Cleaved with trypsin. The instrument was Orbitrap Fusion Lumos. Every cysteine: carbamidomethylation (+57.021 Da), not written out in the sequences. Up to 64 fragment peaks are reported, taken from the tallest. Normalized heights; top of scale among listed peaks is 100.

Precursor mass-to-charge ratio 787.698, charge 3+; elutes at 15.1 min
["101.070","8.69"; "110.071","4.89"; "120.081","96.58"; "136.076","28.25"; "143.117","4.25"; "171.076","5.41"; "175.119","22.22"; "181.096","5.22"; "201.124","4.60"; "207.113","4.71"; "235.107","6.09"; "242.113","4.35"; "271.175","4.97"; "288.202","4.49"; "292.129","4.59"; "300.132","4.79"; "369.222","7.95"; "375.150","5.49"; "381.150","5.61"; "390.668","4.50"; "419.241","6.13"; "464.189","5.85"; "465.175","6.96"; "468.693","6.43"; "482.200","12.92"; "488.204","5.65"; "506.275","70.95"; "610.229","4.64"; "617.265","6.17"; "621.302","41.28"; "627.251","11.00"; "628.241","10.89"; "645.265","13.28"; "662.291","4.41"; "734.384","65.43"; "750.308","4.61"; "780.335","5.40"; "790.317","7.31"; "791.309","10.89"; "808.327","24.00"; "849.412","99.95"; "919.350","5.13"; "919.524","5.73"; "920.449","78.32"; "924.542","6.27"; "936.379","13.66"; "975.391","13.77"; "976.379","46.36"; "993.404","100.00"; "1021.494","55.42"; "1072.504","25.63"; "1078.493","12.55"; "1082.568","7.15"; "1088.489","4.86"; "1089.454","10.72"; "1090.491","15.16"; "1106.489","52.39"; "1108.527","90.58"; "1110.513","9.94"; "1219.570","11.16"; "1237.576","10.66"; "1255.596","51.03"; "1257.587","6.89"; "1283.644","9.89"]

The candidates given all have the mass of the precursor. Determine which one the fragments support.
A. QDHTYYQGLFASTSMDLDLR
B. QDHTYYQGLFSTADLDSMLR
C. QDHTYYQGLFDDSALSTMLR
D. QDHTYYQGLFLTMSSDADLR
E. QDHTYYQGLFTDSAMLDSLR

Answer: B

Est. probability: 99%
Peak labels:
993.404	b8
849.412	y7
120.081	imm. F
1108.527	y10
920.449	y8
506.275	y4
734.384	y6
1021.494	y9
1106.489	b9
1255.596	y11
976.379	b8-NH3
621.302	y5
136.076	imm. Y
808.327	b6
175.119	y1
975.391	b8-H2O
936.379	b7
645.265	b5
482.200	b4
1078.493	a9
627.251	b5-H2O
628.241	b5-NH3
1089.454	b9-NH3
1237.576	y11-H2O
101.070	a1
790.317	b6-H2O
465.175	b4-NH3
468.693	b7^2
617.265	a5
419.241	y3
235.107	int(FS)
464.189	b4-H2O
488.204	b8-H2O^2
381.150	b3
375.150	int(STAD)
780.335	a6
919.350	b7-NH3
271.175	y2-NH3
110.071	imm. H
207.113	int(FS-CO)
292.129	int(YQ)
288.202	y2
662.291	b11-NH3^2